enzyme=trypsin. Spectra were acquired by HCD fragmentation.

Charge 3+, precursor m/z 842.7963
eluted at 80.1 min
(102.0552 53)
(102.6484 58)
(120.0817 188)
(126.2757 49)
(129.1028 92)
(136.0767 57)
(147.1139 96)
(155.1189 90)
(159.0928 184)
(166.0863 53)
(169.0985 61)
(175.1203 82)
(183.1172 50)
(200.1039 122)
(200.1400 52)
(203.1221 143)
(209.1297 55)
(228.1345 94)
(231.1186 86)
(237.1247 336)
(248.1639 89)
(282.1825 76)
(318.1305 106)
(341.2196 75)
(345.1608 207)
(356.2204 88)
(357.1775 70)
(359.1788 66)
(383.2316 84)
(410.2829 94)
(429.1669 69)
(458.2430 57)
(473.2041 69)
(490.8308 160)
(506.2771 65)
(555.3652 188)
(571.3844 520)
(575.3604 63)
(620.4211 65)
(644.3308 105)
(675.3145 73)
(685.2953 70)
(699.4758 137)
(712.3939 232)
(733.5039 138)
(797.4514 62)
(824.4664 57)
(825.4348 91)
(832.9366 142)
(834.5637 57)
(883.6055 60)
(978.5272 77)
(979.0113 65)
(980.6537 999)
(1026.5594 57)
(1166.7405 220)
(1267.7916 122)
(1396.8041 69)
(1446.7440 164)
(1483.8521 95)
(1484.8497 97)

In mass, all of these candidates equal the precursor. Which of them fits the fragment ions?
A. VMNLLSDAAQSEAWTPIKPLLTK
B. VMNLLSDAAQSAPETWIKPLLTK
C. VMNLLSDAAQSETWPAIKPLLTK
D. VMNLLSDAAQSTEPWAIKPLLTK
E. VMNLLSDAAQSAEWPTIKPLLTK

Final answer: C, VMNLLSDAAQSETWPAIKPLLTK.

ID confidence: 99%
Annotation: y1 at 147.1139 | y2 at 248.1639 | y5 at 571.3844 | y6 at 699.4758 | y8 at 883.6055 | y9 at 980.6537 | y9++ at 490.8308 | y10 at 1166.7405 | y11 at 1267.7916 | y12 at 1396.8041 | y13 at 1483.8521 | y18++ at 978.5272 | b2 at 231.1186 | b3 at 345.1608 | b4 at 458.2430 | y1-H2O at 129.1028 | y10-NH3++ at 575.3604 | y14-H2O++ at 797.4514 | y19-NH3++ at 1026.5594 | a2 at 203.1221 | internal-PA at 169.0985 | internal-AQ at 200.1039 | internal-NL-CO at 200.1400 | internal-NL at 228.1345 | internal-PAI at 282.1825 | internal-SET at 318.1305 | internal-NLL at 341.2196 | internal-MNL at 359.1788 | immonium E at 102.0552 | immonium W at 159.0928 | y13 isotope at 1484.8497